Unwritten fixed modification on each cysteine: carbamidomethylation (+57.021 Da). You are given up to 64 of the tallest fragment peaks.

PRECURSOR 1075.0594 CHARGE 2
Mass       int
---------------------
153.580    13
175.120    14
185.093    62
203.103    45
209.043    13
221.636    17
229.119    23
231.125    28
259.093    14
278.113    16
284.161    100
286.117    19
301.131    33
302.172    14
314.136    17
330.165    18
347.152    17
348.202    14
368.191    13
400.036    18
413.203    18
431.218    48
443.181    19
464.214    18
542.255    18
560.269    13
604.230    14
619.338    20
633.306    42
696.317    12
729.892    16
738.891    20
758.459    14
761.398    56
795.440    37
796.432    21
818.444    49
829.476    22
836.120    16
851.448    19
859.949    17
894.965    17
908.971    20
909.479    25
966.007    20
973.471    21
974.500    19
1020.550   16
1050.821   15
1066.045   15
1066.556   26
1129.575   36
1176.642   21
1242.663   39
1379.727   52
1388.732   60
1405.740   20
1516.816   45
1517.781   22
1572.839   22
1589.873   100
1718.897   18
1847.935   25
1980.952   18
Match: TTVEEPIHIRPDKHYNSI - almost certain
PTMs: none
Formula: C95H149N27O30
Error: +3.7 ppm
Bonds covered: 12 of 17
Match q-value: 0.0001
Neutral mass: 2148.104 Da
Order not fixed by the main ion series: P6-I7, P11-D12, H14-Y15, S17-I18
Peak assignments:
y5: 633.31
y6: 761.40
y8: 973.47
y9: 1129.58
y10: 1242.66
y11: 1379.73
y13: 1589.87
y13++: 795.44
y14: 1718.90
y14++: 859.95
y15: 1847.94
b2: 203.10
b3: 302.17
b4: 431.22
b9: 1020.55
b10: 1176.64
b12: 1388.73
b13: 1516.82
b15++: 908.97
b16++: 966.01
y13-NH3: 1572.84
y14-NH3++: 851.45
b2-H2O: 185.09
b3-H2O: 284.16
b4-H2O: 413.20
b5-H2O: 542.26
b14-H2O++: 818.44
p-H2O++: 1066.05
p-NH3++: 1066.56
VE internal: 229.12
EE internal: 259.09
YN internal: 278.11
HY internal: 301.13
TVE internal: 330.17
PIH internal: 348.20
b15++ iso1: 909.48

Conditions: Species in the dataset: Candidatus Kuenenia stuttgartensis and Candidatus Brocadia sapporoensis. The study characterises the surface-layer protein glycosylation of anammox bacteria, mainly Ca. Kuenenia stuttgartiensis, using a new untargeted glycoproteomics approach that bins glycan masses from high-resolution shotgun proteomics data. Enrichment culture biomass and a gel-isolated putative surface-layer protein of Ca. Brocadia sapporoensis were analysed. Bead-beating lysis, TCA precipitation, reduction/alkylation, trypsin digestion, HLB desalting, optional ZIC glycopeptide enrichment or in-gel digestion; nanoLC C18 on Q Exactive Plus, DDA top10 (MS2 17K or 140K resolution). Sample details: material: enrichment culture biomass. The proteins had been digested by trypsin. The peptide ions were fragmented by HCD.